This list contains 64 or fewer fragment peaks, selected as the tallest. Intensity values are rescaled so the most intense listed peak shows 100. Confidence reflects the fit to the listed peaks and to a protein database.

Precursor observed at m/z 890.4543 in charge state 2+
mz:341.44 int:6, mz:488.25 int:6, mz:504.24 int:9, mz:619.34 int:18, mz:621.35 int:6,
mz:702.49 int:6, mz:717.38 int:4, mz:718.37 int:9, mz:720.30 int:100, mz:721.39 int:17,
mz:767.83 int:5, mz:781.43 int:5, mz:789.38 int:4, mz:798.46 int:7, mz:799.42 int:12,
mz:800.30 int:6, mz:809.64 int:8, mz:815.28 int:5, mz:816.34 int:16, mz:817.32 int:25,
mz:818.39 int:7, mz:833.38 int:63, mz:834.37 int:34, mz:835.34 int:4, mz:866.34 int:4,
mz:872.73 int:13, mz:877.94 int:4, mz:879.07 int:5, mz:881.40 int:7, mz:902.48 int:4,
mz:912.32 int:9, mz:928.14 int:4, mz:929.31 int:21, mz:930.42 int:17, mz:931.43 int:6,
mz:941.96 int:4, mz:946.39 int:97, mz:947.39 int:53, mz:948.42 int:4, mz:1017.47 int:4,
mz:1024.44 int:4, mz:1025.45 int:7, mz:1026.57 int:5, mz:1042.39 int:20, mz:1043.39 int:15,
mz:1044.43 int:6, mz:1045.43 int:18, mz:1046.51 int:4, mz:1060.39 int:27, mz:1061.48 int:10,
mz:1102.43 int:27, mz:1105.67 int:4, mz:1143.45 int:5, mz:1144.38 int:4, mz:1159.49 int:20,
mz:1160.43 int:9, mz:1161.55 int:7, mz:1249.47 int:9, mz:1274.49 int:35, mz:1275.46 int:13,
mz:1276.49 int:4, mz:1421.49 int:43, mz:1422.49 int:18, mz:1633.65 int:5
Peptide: SGTIFDNVLITDDIEK, probability 99%
PTMs: none
Explained intensity: 68%
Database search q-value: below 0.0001
Protein: Calreticulin (BEMITA_LOCUS9608, A0A7S5LJX4)
Taxon: Bemisia tabaci
Measured neutral mass: 1778.894 Da
Order not shown by the fragments: S1-T3, D13-E15
Fragment assignments: 488.25 = b5-18; 504.24 = y4; 619.34 = y5; 621.35 = b6; 717.38 = b7-18; 718.37 = b7-17; 720.30 = y6; 721.39 = y6 isotope; 767.83 = y13^2; 815.28 = y7-18; 816.34 = b8-18 or y7-17; 817.32 = b8-17; 833.38 = y7; 881.40 = precursor-18^2; 929.31 = b9-18 or y8-17; 946.39 = y8; 1042.39 = b10-18; 1043.39 = b10-18 isotope; 1045.43 = y9; 1046.51 = y9 isotope; 1060.39 = b10; 1061.48 = b10 isotope; 1143.45 = b11-18; 1159.49 = y10; 1160.43 = y10 isotope; 1274.49 = y11; 1275.46 = y11 isotope; 1421.49 = y12; 1422.49 = y12 isotope; 1633.65 = b15

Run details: Taxonomy: Bemisia tabaci. Sample details: material: whole adult insects; medium: cotton seedlings. The proteins were cleaved with trypsin. The instrument was LTQ Orbitrap Velos. Fragment masses are of low resolution, good to about 0.5 m/z.